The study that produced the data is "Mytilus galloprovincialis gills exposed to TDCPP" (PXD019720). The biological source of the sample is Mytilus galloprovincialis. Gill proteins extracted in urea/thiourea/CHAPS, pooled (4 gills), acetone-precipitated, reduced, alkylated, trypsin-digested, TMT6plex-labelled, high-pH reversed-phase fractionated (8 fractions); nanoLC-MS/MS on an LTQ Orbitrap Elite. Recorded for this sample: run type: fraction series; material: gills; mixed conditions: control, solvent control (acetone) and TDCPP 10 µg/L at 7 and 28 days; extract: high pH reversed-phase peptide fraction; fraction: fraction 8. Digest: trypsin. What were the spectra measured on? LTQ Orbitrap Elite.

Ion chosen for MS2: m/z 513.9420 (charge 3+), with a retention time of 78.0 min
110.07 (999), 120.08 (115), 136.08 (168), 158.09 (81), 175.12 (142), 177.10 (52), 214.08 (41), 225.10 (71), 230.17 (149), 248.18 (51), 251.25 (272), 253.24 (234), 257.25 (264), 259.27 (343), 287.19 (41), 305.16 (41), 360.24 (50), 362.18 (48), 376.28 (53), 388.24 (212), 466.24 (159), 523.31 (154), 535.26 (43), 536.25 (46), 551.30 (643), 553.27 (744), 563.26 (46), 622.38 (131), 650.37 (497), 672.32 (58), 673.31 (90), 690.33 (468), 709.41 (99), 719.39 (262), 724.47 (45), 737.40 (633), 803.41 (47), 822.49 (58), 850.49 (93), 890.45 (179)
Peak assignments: y1 +R = 175.12; y4 +SGF = 466.24; y5 +S = 553.27; y6 +H = 690.33; y7 +I = 803.41; y8 +S = 890.45; b1 +[TMT6plex]-G = 287.19; b2 +T = 388.24; b3 +Y = 551.30; b4 +V = 650.37; b5 +S = 737.40; b6 +I = 850.49; y1-17 = 158.09; y2-17 = 305.16; y3-17 = 362.18; y5-18 = 535.26; y5-17 = 536.25; y6-18 = 672.32; y6-17 = 673.31; b5-18 = 719.39; a2 = 360.24; a3 = 523.31; a4 = 622.38; a5 = 709.41; a6 = 822.49; int HS = 225.10; H immonium = 110.07; F immonium = 120.08; Y immonium = 136.08; whole tag = 230.17
Peptide call: [TMT6plex]-GTYVSIHSSGFR (confidence 99%)
PTMs: a TMT 6/10/11-plex tag on the N-terminus; Molecular formula: C66[13C]4H107N18[15N]O20; Species: Mytilus galloprovincialis; Residues whose order the peaks leave open: S9-F11